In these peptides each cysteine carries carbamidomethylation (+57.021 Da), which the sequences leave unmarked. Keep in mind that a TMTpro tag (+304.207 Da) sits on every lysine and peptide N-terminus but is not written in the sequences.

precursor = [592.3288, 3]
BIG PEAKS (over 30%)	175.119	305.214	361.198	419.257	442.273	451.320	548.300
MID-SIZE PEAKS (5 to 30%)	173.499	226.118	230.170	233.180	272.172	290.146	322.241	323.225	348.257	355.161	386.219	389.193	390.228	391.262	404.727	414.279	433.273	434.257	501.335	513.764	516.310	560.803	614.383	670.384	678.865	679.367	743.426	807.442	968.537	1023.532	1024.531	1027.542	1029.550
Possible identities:
  NPPGHPQEYK (99%)
Formula: C68[13C]14H125N17[15N]4O22; Theoretical neutral mass: 1773.9659 Da; Bonds covered: 7 of 9; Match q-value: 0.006; Neutral mass: 1773.965 Da; Order not shown by the fragments: P3-G4, P6-Q7
Fragment matches:
451.32	y1
614.38	y2
743.43	y3
968.54	y5
678.87	y9²⁺
419.26	b1
516.31	b2
670.38	b4
807.44	b5
391.26	a1
355.16	internal PQE
389.19	internal PPGH
305.21	whole tag

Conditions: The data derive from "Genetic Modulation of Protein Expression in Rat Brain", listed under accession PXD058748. Origin (species): Rattus norvegicus. Sample conditions: material: whole brain. Protein digestion was performed with trypsin. Instrument used: Orbitrap Fusion. Fragmentation used: HCD.